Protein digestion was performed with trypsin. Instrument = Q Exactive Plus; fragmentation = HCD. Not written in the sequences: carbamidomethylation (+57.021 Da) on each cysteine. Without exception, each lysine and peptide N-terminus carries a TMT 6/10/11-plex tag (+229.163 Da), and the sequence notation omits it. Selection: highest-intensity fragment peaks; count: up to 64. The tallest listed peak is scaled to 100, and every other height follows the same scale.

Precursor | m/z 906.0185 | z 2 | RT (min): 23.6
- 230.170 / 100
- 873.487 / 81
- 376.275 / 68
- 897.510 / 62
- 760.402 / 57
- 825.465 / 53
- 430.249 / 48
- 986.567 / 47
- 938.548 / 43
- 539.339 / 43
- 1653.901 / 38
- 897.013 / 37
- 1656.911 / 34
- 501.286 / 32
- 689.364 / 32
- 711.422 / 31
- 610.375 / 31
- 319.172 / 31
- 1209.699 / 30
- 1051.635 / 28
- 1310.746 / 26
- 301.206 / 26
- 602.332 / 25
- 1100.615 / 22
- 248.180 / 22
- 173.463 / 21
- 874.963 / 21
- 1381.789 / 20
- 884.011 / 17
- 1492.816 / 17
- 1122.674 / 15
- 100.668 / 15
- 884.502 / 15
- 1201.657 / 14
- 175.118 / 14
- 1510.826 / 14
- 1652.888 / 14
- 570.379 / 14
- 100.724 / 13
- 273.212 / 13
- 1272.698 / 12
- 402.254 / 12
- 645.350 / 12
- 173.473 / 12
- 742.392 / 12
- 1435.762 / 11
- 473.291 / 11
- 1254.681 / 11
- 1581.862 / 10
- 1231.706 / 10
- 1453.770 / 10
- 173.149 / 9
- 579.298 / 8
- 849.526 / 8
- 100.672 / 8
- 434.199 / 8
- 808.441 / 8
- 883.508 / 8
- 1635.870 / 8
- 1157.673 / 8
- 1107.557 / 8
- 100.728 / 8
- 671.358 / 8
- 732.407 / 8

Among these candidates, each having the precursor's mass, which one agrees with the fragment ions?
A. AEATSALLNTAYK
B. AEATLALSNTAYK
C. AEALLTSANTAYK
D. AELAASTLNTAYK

Final answer: A, AEATSALLNTAYK. Count of matched b and y ions: 24 for A, 18 for B, 16 for C and 16 for D.

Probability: 99%
Fragment matches: y1+ +K (376.275) | y2+ +Y (539.339) | y3+ +A (610.375) | y4+ +T (711.422) | y5+ +N (825.465) | y6+ +L (938.548) | y7+ +L (1051.635) | y8+ +A (1122.674) | y9+ +S (1209.699) | y10+ +T (1310.746) | y11+ +A (1381.789) | y12+ +E (1510.826) | b1+ +A (301.206) | b2+ +E (430.249) | b3+ +A (501.286) | b4+ +T (602.332) | b5+ +S (689.364) | b6+ +A (760.402) | b7+ +L (873.487) | b8+ +L (986.567) | b9+ +N (1100.615) | b10+ +T (1201.657) | b11+ +A (1272.698) | b12+ +Y (1435.762) | y5-NH3+ (808.441) | y12-H2O+ (1492.816) | b5-H2O+ (671.358) | b6-H2O+ (742.392) | b11-H2O+ (1254.681) | a1+ (273.212) | a2+ (402.254) | a3+ (473.291) | a6+ (732.407) | p-H2O++ (897.013) | p-NH3++ (897.510) | cleaved tag (230.170)